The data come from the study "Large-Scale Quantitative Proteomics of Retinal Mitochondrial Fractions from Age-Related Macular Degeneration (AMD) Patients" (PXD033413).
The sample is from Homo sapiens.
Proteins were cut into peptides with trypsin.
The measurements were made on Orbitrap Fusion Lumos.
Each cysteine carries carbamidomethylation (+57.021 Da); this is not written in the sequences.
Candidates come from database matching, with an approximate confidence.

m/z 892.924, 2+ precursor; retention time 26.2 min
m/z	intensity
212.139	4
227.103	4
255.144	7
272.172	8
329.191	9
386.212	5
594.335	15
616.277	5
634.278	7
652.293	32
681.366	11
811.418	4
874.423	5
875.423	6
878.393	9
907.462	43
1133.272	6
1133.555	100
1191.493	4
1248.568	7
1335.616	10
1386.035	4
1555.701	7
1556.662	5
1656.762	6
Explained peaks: 329.19 is y3; 594.34 is y6; 681.37 is y7; 907.46 is y9; 1133.56 is y11; 1335.62 is y13; 1555.70 is y15; 1656.76 is y16; 652.29 is b6; 878.39 is b8; 616.28 is y12-NH3²⁺; 212.14 is b2-H2O; 634.28 is b6-H2O; 227.10 is int PE
Suggested sequence: KTGYSDPEPESPPAPGR (confident, 98%)
Modified residues: none
Elemental formula: C77H117N21O28
Calculated monoisotopic mass: 1783.8377 Da
Protein: Lipase maturation factor 1 (LMF1, Q96S06)
Observed mass: 1783.833 Da
Order not fixed by the main ion series: G3-Y4, S5-D6, P7-E8, P9-E10, P12-A14, P15-R17